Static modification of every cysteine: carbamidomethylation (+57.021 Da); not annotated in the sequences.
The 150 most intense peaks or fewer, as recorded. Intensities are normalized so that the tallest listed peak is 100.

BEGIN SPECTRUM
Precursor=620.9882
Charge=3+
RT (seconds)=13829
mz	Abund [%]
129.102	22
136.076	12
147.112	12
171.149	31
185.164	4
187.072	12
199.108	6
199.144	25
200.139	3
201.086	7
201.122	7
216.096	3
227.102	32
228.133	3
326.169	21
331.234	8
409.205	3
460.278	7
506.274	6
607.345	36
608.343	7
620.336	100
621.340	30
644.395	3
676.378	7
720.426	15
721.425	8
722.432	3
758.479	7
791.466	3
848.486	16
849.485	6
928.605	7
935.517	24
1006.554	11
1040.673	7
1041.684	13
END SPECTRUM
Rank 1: ADLPEVTEASGALFEALK
Certainty: 0.99
Mods: none
Elemental formula: C83H133N19O29
Theoretical neutral mass: 1859.9517 Da
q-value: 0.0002
Protein match: Arginine biosynthesis bifunctional protein ArgJ (argJ, P59612)
Order not fixed by the main ion series: A1-D2, L3-E8, A16-L17
Fragment ions:
ion	m/z
y1-H2O	129.102
y1	147.112
b2	187.072
int. ASG	216.096
int. DLP	326.169
y3	331.234
y4	460.278
y5	607.345
y5 13C	608.343
y6	720.426
y6 13C	721.425
y6 13C2	722.432
y7	791.466
y8	848.486
y8 13C	849.485
y9	935.517
y10	1006.554

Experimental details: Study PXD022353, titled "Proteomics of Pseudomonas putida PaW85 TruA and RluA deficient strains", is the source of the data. Taxon: Pseudomonas putida KT2440. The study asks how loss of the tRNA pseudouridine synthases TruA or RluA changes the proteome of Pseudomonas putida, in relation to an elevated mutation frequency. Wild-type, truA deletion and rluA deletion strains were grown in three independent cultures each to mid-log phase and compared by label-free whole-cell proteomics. Conditions of this sample: strain: PaW85 (KT2440 isogenic); material: whole cells; genotype: truA deletion; medium: M9 glucose + casamino acids; time: mid-log phase. Digested with trypsin. MS/MS acquired on LTQ Orbitrap XL.